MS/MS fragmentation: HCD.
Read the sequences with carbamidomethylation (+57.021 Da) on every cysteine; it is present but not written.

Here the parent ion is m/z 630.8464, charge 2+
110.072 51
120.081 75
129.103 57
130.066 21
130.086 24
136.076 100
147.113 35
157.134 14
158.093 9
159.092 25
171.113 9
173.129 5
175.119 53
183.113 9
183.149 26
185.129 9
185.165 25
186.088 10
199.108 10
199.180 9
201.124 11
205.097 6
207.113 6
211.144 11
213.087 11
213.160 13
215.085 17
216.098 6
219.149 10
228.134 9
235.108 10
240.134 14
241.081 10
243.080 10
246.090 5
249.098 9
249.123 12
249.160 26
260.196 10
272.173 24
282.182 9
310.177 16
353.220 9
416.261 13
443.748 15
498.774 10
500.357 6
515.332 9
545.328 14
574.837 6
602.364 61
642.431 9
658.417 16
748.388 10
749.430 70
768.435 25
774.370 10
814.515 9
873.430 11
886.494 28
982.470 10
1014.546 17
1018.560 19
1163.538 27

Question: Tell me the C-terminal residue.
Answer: R, arginine.

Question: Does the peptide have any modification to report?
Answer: The answer is no.

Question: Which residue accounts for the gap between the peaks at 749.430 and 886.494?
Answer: The gap is 137.064, which matches histidine (H), residue mass 137.059.

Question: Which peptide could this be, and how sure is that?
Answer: FVQHFSQIVR - 99%

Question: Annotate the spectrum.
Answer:
y1	175.119
y4	515.332
y5	602.364
y6	749.430
y7	886.494
y7^2+	443.748
y8	1014.546
y1-NH3	158.093
y8-H2O^2+	498.774
a2	219.149
imm H	110.072
imm F	120.081

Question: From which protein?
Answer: Farnesyl pyrophosphate synthase (FDPS, P14324), residues 83 to 92.

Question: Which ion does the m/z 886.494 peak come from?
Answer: The identity of the m/z 886.494 peak is y7: the last 7 residues (HFSQIVR), charge 1+.

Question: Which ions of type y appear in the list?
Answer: y1, y4, y5, y6, y7 and y8.

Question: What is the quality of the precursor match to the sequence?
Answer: Calculated m/z: 630.8460; error: +0.6 ppm.